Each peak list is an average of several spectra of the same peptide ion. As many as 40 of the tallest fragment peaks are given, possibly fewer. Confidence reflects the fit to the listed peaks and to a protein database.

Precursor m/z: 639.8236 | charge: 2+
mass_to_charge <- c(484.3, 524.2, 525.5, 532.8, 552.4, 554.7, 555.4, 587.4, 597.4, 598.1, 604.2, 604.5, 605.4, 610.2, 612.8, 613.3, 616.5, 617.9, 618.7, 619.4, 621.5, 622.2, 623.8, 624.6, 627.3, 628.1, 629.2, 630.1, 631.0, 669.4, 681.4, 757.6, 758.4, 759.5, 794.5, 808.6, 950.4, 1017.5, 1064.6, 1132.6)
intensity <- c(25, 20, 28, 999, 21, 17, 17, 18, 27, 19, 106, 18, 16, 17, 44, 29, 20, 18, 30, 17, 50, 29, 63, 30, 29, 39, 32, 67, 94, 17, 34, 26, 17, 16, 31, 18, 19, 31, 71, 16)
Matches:
1) DVPNALM(ox)FIDK (confident)
Mods: oxidation on M7; Formula: C57H91N13O18S; Calculated mass: 1277.6326 Da
Ions assigned: y8²⁺ at 484.3; y9²⁺ at 532.8; parent-H2O²⁺ at 631.0; b9 at 1017.5; y9 at 1064.6

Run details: The origin of the sample is Schizosaccharomyces pombe. Fragmentation mode: CID. Expect fragment mass errors of up to 0.5 m/z.